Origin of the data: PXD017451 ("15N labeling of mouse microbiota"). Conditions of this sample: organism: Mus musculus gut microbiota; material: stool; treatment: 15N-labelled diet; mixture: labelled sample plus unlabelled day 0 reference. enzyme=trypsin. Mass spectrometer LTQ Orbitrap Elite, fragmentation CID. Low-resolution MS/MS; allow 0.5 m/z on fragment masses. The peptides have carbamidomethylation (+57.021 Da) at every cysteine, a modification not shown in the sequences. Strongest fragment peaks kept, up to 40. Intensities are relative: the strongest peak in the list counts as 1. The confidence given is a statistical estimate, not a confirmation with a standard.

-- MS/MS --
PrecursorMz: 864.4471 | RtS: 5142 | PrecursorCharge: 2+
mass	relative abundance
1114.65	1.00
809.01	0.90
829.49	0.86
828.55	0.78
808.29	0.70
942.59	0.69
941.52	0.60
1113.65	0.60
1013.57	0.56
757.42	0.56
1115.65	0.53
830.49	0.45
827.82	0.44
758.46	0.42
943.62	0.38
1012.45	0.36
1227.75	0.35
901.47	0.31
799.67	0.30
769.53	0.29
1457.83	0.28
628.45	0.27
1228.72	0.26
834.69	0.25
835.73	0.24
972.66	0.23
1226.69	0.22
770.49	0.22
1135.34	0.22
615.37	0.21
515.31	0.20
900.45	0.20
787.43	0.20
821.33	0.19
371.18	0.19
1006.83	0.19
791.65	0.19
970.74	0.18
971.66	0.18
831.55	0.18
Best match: MPCLITALAELNEPR, very high, 99%
Modified residues: only the fixed ones
Precursor mass error: +2.9 ppm
Bonds covered: 8 of 14
Neutral mass: 1726.880 Da
Order not shown by the fragments: M1-L4, N12-R15
Peaks accounted for: 828.55 -> y7, 941.52 -> y8, 1113.65 -> y10, 757.42 -> y6, 1012.45 -> y9, 769.53 -> b7-H2O, 628.45 -> y5, 1226.69 -> y11, 615.37 -> b5, 515.31 -> y4, 900.45 -> b8, 787.43 -> b7, 371.18 -> b3-H2O